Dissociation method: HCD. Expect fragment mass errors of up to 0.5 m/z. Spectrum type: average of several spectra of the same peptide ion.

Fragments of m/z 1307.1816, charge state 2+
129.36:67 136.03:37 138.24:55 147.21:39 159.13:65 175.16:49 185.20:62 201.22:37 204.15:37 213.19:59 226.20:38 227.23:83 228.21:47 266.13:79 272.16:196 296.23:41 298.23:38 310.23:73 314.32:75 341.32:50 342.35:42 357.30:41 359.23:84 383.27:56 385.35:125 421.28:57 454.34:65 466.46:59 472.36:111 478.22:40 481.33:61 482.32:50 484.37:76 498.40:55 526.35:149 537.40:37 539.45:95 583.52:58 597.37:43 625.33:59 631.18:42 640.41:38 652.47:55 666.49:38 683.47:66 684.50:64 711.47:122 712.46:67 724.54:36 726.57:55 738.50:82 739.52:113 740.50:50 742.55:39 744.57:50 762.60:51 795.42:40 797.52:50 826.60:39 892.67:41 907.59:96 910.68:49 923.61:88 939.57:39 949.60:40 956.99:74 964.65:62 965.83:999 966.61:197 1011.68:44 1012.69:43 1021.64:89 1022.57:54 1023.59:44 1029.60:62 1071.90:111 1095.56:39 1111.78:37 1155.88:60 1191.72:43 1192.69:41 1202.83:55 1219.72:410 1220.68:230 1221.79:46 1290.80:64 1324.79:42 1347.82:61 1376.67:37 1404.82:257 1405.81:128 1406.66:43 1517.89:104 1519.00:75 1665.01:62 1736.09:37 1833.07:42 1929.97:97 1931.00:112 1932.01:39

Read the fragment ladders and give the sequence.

Charge 2+ and m/z 1307.1816 put the neutral mass of the precursor at 2612.349 Da.

In the y series, reading runs from the C-terminus and begins at water plus a proton (19.018):
y1 147.21: +128.19 = K/Q
y2 310.23: +163.02 = Y
y4 539.45: +229.22 = a gap that could be D + N, or K/Q + T
y5 652.47: +113.02 = L/I
y6 739.52: +87.05 = S
y8 907.59: +168.07 = a gap that could be A + P
y9 964.65: +57.06 = G
y10 1021.64: +56.99 = G
y12 1219.72: +198.08 = a gap that could be P + T, or V + V
y13 1290.80: +71.08 = A
y14 1347.82: +57.02 = G
y15 1404.82: +57.00 = G
y16 1517.89: +113.07 = L/I
y17 1665.01: +147.12 = F
y18 1736.09: +71.08 = A
y19 1833.07: +96.98 = P
y20 1929.97: +96.90 = P
What remains between the final y ion and the whole peptide (MH+)? 683.39 = an unread stretch

b series read N-terminus first; origin at a proton (1.007):
b2 159.13: +158.12 = a gap that could be A + S, or G + T
b3 272.16: +113.03 = L/I
b4 385.35: +113.19 = L/I
b5 472.36: +87.01 = S
b? 949.60: +477.24 = an unread stretch

Joining the ladders at b 472.36 and y 1929.97: 212.03 = a gap that could be D + P, or L/I + V

Putting the steps together: [158.12]LLS[212.03]PPAFLGGA[198.08]GG[168.07]SL[229.22]Y(K/Q). This is not a full sequence. Read L as L or I.

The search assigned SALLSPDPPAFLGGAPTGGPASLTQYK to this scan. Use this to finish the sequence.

158.12: SA, 158.069 by calculation
212.03: PD, 212.080 by calculation
198.08: PT, 198.100 by calculation
168.07: PA, 168.090 by calculation
229.22: TQ, 229.106 by calculation
Its calculated mass is 2612.349 Da, and the precursor gives 2612.349.

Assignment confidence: 99%
Fragment annotation:
147.21 y1
310.23 y2
539.45 y4
652.47 y5
739.52 y6
907.59 y8
964.65 y9
1021.64 y10
1219.72 y12
1290.80 y13
1347.82 y14
1404.82 y15
1517.89 y16
1665.01 y17
1736.09 y18
1833.07 y19
1929.97 y20
965.83 y20++
1071.90 y22++
159.13 b2
272.16 b3
385.35 b4
472.36 b5
949.60 b10
421.28 y3-NH3
454.34 b5-H2O
666.49 b7-H2O
1191.72 b12-H2O
357.30 a4
740.50 y6 isotope
1022.57 y10 isotope
1220.68 y12 isotope
1405.81 y15 isotope
1519.00 y16 isotope
1931.00 y20 isotope